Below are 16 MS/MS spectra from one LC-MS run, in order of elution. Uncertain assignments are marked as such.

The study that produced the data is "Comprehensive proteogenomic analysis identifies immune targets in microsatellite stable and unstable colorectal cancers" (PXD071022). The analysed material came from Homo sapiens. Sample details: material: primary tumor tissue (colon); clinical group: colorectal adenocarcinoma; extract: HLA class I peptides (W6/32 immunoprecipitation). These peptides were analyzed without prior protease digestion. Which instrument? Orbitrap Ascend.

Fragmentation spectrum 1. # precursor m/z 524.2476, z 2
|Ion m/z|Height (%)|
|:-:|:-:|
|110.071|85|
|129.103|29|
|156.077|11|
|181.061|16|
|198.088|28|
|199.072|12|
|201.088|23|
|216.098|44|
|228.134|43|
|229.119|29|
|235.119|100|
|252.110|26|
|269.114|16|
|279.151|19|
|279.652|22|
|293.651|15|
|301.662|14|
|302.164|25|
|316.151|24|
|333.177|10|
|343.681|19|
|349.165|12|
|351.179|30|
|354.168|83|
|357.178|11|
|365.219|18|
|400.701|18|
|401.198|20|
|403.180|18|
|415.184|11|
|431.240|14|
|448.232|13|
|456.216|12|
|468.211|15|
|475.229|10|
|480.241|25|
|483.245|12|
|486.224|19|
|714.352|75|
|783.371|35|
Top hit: no reliable match

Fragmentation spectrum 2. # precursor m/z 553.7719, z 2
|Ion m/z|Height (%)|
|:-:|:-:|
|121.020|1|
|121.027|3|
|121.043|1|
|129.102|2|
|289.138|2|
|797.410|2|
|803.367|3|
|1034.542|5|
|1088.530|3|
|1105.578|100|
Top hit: unidentified

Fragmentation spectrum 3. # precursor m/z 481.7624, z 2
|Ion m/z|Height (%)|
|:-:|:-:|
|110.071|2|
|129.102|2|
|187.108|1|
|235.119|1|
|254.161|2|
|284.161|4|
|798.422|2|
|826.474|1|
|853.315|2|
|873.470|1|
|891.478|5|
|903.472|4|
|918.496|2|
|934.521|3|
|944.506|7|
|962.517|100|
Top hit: not identified

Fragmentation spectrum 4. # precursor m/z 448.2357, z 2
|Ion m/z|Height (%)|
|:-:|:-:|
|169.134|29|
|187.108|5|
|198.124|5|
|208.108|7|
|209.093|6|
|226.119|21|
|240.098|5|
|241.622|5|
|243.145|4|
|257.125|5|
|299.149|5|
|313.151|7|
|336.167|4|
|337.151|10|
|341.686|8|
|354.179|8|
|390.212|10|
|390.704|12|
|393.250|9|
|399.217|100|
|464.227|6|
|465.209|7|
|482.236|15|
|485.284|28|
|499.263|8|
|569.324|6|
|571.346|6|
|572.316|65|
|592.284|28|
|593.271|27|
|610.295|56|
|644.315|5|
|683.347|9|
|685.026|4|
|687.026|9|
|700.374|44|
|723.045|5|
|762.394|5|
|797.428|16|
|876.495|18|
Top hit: not identified

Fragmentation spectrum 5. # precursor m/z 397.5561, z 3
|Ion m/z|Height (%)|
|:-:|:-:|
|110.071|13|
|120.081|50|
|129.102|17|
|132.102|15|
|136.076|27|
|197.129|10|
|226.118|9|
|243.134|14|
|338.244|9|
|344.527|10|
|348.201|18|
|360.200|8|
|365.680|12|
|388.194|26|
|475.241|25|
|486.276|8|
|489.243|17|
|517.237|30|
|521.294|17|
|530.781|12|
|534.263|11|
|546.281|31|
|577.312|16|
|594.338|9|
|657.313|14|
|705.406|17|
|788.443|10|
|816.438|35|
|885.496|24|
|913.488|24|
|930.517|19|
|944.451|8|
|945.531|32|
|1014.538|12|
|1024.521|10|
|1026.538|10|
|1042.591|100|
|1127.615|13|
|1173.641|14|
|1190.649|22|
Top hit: RKYEKPQEL
Posterior probability: 90%
Other candidates: none close
Cleavages seen: 4 of 8
Species: Homo sapiens
Fragment annotation: 132.102 = y1 | 136.076 = imm Y | 243.134 = y2-H2O | 577.312 = b4 | 705.406 = b5 | 913.488 = b7-NH3 | 930.517 = b7 | 1190.649 = precursor

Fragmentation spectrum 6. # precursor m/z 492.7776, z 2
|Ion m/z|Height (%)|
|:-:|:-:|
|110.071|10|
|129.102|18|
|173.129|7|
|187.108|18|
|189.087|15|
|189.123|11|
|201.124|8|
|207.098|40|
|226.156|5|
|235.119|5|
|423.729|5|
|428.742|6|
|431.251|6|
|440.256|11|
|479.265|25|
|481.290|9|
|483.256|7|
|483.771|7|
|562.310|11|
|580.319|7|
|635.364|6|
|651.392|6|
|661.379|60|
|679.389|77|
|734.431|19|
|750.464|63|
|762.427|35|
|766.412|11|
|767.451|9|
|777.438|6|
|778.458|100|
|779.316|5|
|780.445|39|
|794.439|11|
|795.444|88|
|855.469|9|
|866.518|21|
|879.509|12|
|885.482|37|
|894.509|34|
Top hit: VPRQPTVTS
Posterior probability: 95%
Other candidates: none close
Cleavages seen: 5 of 8
Species: Homo sapiens
Fragment annotation: 173.129 = internal TV-CO | 189.087 = y2-H2O | 201.124 = internal TV | 207.098 = y2 | 431.251 = b8-H2O^2+ | 440.256 = b8^2+ | 481.290 = b4 | 483.771 = precursor-H2O^2+ | 580.319 = internal PRQPT | 651.392 = a6 | 661.379 = b6-H2O | 679.389 = b6 | 750.464 = a7 | 778.458 = b7 | 879.509 = b8 | 885.482 = y8

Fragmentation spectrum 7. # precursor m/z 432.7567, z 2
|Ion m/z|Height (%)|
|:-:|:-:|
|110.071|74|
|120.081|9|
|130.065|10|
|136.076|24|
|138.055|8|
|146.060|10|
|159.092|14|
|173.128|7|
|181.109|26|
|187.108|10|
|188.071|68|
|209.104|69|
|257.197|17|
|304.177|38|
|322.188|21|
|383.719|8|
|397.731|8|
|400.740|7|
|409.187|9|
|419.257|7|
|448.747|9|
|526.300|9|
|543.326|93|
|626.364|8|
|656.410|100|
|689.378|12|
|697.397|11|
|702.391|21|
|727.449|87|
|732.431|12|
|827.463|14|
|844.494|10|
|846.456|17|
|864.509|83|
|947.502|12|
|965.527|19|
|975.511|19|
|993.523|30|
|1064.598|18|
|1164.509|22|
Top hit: none found

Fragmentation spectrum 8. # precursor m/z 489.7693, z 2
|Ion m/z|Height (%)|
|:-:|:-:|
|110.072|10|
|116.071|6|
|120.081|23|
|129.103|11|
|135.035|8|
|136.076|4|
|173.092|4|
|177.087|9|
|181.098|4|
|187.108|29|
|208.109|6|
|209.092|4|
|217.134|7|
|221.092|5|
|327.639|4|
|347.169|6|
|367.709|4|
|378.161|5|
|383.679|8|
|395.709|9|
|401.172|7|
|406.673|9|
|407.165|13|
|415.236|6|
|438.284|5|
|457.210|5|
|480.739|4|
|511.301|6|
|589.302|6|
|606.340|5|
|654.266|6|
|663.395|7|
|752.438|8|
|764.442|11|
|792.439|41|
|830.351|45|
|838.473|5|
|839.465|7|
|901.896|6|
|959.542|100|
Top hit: none found

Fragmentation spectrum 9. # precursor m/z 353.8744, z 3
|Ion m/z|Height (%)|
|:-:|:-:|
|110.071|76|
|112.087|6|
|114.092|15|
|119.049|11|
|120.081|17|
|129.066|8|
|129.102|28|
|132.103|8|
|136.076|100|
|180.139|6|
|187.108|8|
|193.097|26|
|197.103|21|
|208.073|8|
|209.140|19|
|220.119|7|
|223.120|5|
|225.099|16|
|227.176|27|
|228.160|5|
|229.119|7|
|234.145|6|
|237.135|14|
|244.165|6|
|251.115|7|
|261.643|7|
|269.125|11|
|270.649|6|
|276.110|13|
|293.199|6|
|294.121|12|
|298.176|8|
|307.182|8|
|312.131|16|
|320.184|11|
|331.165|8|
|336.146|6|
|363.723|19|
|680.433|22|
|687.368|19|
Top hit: unidentified

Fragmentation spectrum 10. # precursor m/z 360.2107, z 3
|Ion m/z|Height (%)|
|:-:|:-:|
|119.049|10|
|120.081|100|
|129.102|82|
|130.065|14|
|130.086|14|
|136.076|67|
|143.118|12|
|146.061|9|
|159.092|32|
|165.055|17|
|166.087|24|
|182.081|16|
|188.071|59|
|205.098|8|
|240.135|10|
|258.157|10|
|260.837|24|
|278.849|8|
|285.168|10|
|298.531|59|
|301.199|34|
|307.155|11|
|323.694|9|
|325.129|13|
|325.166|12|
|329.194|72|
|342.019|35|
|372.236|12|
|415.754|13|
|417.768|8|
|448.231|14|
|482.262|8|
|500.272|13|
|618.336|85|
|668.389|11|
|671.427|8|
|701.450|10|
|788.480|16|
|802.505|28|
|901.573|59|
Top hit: none found

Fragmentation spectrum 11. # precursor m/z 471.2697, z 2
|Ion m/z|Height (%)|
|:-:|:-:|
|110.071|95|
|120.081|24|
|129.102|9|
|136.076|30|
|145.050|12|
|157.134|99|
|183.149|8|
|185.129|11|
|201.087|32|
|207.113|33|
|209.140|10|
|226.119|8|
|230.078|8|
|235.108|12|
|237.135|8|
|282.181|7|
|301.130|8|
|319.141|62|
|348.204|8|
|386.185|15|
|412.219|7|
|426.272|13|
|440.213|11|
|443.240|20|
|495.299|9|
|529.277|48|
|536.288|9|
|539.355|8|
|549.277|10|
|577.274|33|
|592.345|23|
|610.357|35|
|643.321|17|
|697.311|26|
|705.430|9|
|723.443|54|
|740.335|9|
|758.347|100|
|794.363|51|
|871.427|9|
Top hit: no reliable match

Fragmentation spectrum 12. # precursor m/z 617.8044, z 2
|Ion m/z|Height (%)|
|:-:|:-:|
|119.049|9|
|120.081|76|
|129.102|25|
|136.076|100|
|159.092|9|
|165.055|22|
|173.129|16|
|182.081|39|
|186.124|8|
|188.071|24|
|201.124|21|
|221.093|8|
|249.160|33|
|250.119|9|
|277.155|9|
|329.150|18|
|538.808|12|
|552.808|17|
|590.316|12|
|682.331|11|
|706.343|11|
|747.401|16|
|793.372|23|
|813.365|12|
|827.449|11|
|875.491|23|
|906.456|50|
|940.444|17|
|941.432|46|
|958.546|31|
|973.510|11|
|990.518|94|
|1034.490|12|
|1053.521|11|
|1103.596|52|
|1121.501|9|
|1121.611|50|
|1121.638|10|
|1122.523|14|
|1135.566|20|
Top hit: ISDGKEYLFY
Posterior probability: 90%
Other candidates: none close
Cleavages seen: 4 of 9
Species: Homo sapiens
Fragment annotation: 120.081 = imm F | 136.076 = imm Y | 173.129 = a2 | 182.081 = y1 | 201.124 = b2 | 329.150 = y2 | 793.372 = b7 | 906.456 = b8 | 1034.490 = y8 | 1053.521 = b9

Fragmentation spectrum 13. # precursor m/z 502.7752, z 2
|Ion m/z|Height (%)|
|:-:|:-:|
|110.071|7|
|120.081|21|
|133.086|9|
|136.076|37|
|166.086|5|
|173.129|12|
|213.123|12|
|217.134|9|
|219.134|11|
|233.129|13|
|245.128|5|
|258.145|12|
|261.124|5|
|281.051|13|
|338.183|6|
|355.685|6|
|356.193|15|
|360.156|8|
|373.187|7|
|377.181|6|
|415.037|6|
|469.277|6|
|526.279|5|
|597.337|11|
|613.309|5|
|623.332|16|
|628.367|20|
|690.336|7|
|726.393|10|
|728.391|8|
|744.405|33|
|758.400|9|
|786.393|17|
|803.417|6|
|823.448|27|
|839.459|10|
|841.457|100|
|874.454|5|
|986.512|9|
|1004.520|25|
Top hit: KSLADLPNF
Posterior probability: 45%
Other candidates: none close
Fragment annotation: 120.081 = imm F | 166.086 = y1 | 258.145 = b5^2+ | 360.156 = y3-NH3 | 377.181 = y3 | 628.367 = b6 | 839.459 = b8

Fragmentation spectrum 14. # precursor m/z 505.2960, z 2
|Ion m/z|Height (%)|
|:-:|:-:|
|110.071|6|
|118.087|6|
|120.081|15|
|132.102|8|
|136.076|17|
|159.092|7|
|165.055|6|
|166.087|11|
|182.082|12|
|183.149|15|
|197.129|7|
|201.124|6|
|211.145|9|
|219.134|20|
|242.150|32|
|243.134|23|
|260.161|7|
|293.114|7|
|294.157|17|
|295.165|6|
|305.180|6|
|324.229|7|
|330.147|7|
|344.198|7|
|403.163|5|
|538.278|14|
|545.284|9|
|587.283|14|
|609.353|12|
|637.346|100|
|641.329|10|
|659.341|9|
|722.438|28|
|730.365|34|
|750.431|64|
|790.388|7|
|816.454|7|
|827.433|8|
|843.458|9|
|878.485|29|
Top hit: VGHPFVIQL
Posterior probability: 95%
Other candidates: none close
Cleavages seen: 5 of 8
Species: Homo sapiens
Fragment annotation: 110.071 = imm H | 120.081 = imm F | 132.102 = y1 | 242.150 = y2-H2O | 243.134 = y2-NH3 | 260.161 = y2 | 294.157 = b3 | 344.198 = internal PFV | 538.278 = b5 | 609.353 = a6 | 637.346 = b6 | 722.438 = a7 | 750.431 = b7 | 878.485 = b8

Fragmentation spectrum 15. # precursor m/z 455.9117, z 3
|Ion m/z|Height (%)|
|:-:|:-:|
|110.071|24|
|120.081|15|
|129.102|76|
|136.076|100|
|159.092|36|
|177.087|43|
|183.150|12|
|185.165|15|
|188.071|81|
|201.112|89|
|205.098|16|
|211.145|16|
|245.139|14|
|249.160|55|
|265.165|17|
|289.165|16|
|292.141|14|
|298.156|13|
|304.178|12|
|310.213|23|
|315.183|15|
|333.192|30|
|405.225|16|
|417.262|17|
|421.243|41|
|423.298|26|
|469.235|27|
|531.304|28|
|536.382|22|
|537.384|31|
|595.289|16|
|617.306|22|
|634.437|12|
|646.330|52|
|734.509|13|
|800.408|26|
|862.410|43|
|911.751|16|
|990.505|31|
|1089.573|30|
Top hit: YIVKDLDWKW
Posterior probability: 95%
Other candidates: none close
Cleavages seen: 5 of 9
Species: Homo sapiens
Fragment annotation: 136.076 = imm Y | 159.092 = imm W | 205.098 = y1 | 249.160 = a2 | 315.183 = y2-H2O | 333.192 = y2 | 862.410 = y6 | 990.505 = y7 | 1089.573 = y8
Probably mixed in: RFLNDPGHLLW, 3+, precursor 456.58. Ions: 304.178 = b2 | 417.262 = b3 | 531.304 = b4 | 646.330 = b5 | 800.408 = b7

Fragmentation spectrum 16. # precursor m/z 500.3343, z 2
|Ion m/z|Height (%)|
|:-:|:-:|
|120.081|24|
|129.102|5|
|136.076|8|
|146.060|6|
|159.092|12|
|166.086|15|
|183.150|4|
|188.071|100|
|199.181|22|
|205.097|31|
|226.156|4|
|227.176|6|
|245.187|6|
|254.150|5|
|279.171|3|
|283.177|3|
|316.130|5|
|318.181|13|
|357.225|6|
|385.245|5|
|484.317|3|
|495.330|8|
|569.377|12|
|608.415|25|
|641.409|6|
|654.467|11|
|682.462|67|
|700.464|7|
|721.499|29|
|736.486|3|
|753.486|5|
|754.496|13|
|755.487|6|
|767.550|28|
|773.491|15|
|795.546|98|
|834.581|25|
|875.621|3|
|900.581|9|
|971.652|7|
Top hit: LLGPKVLLF
Posterior probability: 80%
Other candidates: none close
Fragment annotation: 120.081 = imm F | 166.086 = y1 | 199.181 = a2 | 227.176 = b2 | 279.171 = y2 | 283.177 = internal GPK | 608.415 = b6 | 721.499 = b7 | 773.491 = y7 | 834.581 = b8
Probably mixed in: VTRIVLLW, 2+, precursor 500.32. Ions: 205.097 = y1 | 318.181 = y2 | 357.225 = b3 | 569.377 = b5 | 682.462 = b6 | 795.546 = b7